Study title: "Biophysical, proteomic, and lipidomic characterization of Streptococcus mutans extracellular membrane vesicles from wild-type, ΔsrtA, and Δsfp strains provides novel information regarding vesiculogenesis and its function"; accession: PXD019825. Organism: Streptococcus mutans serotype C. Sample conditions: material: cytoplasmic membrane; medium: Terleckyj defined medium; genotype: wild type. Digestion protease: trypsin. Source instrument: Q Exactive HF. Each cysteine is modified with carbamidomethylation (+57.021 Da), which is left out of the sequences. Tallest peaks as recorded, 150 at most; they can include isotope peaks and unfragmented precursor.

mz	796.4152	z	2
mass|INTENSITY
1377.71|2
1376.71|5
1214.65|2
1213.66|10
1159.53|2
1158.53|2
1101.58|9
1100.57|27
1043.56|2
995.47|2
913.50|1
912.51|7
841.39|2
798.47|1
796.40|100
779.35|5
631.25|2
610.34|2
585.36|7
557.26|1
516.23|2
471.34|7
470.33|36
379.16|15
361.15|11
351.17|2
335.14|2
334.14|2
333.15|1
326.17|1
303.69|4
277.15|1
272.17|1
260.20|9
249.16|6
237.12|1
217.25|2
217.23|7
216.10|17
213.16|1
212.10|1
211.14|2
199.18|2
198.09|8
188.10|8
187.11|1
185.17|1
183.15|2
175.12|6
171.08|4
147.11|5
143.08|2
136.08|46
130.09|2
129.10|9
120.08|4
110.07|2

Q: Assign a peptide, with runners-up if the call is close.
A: NTYIGMNNVDPILK (good)

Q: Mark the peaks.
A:
129.10,y1-H2O
130.09,y1-NH3
136.08,imm Y
147.11,y1
183.15,PI-CO internal
188.10,a2
198.09,b2-H2O
211.14,PI internal
216.10,b2
249.16,YI-CO internal
260.20,y2
277.15,YI internal
326.17,DPI internal
351.17,a3
361.15,b3-H2O
379.16,b3
470.33,y4
471.34,y4 iso1
585.36,y5
798.47,y7
912.51,y8
1043.56,y9
1100.57,y10
1101.58,y10 iso1
1213.66,y11
1376.71,y12
1377.71,y12 iso1

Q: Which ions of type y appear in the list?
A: y1, y2, y4, y5, y7, y8, y9, y10, y11 and y12.

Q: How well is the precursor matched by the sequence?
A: Theoretical m/z = 796.4111, thus error = +5.2 ppm.

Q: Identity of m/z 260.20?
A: Ion y2 is the peak at m/z 260.20: the last 2 residues (LK), charge 1+.

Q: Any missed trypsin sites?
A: None present.